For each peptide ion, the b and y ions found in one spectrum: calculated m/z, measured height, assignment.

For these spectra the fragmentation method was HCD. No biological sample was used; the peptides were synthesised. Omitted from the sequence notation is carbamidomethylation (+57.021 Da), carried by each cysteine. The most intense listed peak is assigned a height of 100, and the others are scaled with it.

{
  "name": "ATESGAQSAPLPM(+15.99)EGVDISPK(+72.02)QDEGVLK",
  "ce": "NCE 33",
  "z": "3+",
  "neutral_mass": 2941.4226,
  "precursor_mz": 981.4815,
  "mz": [147.11,173.09,260.20,416.29,446.19,494.77,517.23,543.30,545.33,586.81,645.28,660.36,732.32,788.41,803.35,900.41,988.53,1013.49,1085.58,1110.54,1172.62,1285.70,1400.73,1556.82,1685.86],
  "relInt": [12,3,15,9,4,3,7,49,13,17,8,15,7,13,20,4,9,20,100,3,81,16,34,8,3],
  "assignment": ["y(1)","b(2)","y(2)","y(4)","b(5)","y(8)++","b(6)","y(9)++","y(5)","y(10)++","b(7)","y(6)","b(8)","y(7)","b(9)","b(10)","y(8)","b(11)","y(9)","b(12)","y(10)","y(11)","y(12)","y(14)","y(15)"]
}

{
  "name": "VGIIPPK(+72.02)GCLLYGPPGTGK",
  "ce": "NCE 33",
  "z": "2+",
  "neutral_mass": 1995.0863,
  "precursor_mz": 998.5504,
  "mz": [147.11,157.10,204.13,270.18,305.18,362.20,383.27,459.26,480.32,556.31,613.33,776.39,777.49,889.48,994.54,1219.61],
  "relInt": [14,21,9,100,9,4,7,20,2,53,51,27,3,12,7,4],
  "assignment": ["y(1)","b(2)","y(2)","b(3)","y(3)","y(4)","b(4)","y(5)","b(5)","y(6)","y(7)","y(8)","b(7)","y(9)","b(9)","y(12)"]
}

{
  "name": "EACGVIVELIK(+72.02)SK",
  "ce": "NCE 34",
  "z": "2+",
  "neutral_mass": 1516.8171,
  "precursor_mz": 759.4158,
  "mz": [147.11,201.09,234.14,418.14,434.26,547.34,660.43,789.47,888.54,1001.62,1100.69,1157.71],
  "relInt": [16,11,16,12,77,29,26,43,75,100,8,30],
  "assignment": ["y(1)","b(2)","y(2)","b(4)","y(3)","y(4)","y(5)","y(6)","y(7)","y(8)","y(9)","y(10)"]
}